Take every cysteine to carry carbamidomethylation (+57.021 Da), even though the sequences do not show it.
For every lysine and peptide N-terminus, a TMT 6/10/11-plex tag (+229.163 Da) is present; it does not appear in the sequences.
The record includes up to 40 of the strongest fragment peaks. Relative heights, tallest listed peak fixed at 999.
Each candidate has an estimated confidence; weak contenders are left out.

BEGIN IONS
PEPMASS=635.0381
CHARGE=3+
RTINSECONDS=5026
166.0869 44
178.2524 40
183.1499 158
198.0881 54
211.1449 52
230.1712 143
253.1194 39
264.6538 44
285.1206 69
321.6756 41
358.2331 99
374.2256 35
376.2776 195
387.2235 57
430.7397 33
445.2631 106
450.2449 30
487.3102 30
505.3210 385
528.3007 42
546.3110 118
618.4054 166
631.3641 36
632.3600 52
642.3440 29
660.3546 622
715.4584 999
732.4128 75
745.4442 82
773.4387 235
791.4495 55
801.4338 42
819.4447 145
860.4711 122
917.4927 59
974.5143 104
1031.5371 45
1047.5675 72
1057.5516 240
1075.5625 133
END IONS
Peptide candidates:
#1 GSATNLSGGTIPIEK (99%)
Chemical formula: C77[13C]8H145N19[15N]2O27
Calculated mass: 1902.0828 Da
Precursor mass error: +5.1 ppm
Matched intensity: 83%
From protein: FAD linked oxidase domain protein (Dhaf_4518, B8FWM1)
Position in protein: 72-86
Species: Desulfitobacterium hafniense
Residues the ladder does not order: G1-S2
Assigned peaks: 715.4584 is y4; 660.3546 is b5; 505.3210 is y2; 1057.5516 is b10-H2O; 773.4387 is b6; 376.2776 is y1; 618.4054 is y3; 183.1499 is internal IP-CO; 230.1712 is intact tag; 1075.5625 is b10; 860.4711 is b7; 546.3110 is b4; 445.2631 is b3; 974.5143 is b9; 358.2331 is y4²⁺; 745.4442 is a6; 1047.5675 is a10; 917.4927 is b8; 632.3600 is a5; 211.1449 is internal IP; 528.3007 is b4-H2O; 374.2256 is b2; 487.3102 is y2-H2O; 642.3440 is b5-H2O

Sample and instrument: Source species: Desulfitobacterium hafniense DCB-2. For digestion, trypsin was used. The instrument was Orbitrap Fusion Lumos, and the fragmentation method was HCD.